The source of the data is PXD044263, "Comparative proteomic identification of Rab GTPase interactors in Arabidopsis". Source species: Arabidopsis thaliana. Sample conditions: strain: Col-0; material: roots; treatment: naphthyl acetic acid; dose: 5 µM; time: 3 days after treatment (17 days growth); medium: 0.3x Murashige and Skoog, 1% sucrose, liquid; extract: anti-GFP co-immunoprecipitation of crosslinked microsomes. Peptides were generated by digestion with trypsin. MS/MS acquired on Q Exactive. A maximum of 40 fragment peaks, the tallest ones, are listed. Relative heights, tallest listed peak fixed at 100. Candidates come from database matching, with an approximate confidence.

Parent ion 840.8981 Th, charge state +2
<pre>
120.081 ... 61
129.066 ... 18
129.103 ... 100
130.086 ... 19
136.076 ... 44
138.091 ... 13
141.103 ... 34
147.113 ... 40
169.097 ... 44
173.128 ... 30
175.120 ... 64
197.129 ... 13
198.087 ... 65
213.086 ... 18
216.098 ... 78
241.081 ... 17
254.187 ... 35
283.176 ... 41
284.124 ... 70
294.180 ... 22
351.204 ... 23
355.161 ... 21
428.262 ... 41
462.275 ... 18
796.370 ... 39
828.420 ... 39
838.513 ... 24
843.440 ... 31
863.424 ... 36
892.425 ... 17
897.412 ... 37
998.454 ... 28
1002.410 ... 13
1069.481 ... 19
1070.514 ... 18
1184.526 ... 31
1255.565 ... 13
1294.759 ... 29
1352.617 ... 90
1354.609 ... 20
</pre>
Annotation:
m/z 129.103: y1-H2O
m/z 1352.617: y13
m/z 216.098: b3
m/z 284.124: int PAD
m/z 198.087: b3-H2O
m/z 120.081: imm(F)
m/z 169.097: int PA
m/z 147.113: y1
m/z 796.370: y7
m/z 897.412: y8
m/z 141.103: int PA-CO
m/z 1184.526: y11
m/z 998.454: y9
m/z 351.204: y3
m/z 294.180: y2
m/z 355.161: int PADA
m/z 130.086: y1-NH3
m/z 129.066: b2
m/z 1255.565: y12
Peptide call: GASIPADATTGC[Carbamidomethyl]LDGFK
Conf.: 0.99
Other possibilities: none
Monoisotopic mass: 1679.7825 Da
Error: -0.5 ppm
Cleavages seen: 11 of 16
Observed mass: 1679.782 Da
Residues whose order the peaks leave open: G1-A2, D7-A8, G11-D14